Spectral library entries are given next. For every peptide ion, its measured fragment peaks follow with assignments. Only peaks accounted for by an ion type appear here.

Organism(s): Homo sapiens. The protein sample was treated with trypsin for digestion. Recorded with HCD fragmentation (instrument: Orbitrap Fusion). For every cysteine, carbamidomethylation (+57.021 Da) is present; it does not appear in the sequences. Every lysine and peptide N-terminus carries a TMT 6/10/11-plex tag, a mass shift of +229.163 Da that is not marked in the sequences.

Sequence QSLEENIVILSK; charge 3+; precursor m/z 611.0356
185.164		11 [int IV-CO]
201.123		4 [int SL]
213.159		7 [int IV]
226.082		7 [int EN-H2O]
230.170		39 [intact tag]
244.094		9 [int EN]
358.226		8 [b1]
376.273		45 [y1]
445.260		11 [b2]
463.308		62 [y2]
558.346		22 [b3]
576.390		52 [y3]
687.388		41 [b4]
689.478		41 [y4]
788.539		13 [y5]
816.428		34 [b5]
902.473		13 [a6]
930.469		100 [b6]
1043.560		25 [b7]
1142.631		7 [b8]
P(correct): 0.99

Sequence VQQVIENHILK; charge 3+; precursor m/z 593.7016
230.170		85 [intact tag]
252.110		8 [int NH]
301.245		7 [a1]
329.237		9 [b1]
376.275		67 [y1]
457.296		23 [b2]
489.359		100 [y2]
585.355		44 [b3]
589.322		8 [b8++]
602.446		40 [y3]
656.427		10 [a4]
684.421		41 [b4]
739.508		6 [y4]
797.510		22 [b5]
926.551		29 [b6]
1040.591		33 [b7]
P(correct): 0.99

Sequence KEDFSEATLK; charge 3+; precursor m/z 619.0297
230.169		51 [intact tag]
294.215		6 [b1++]
358.737		5 [b2++]
376.273		40 [y1]
416.251		100 [b3++]
489.360		20 [y2]
489.785		10 [b4++]
533.302		10 [b5++]
590.406		23 [y3]
597.823		35 [b6++]
613.026		6 [p-H2O+++]
613.362		10 [p-NH3+++]
633.340		17 [b7++]
661.445		17 [y4]
674.859		13 [b8-H2O++]
675.365		16 [b8-H2O++ M+1]
683.865		8 [b8++]
790.485		7 [y5]
831.493		8 [b3]
877.524		8 [y6]
1024.584		15 [y7]
1139.607		4 [y8]
1194.645		7 [b6]
1348.721		4 [b8-H2O]
1366.708		4 [b8]
P(correct): 0.99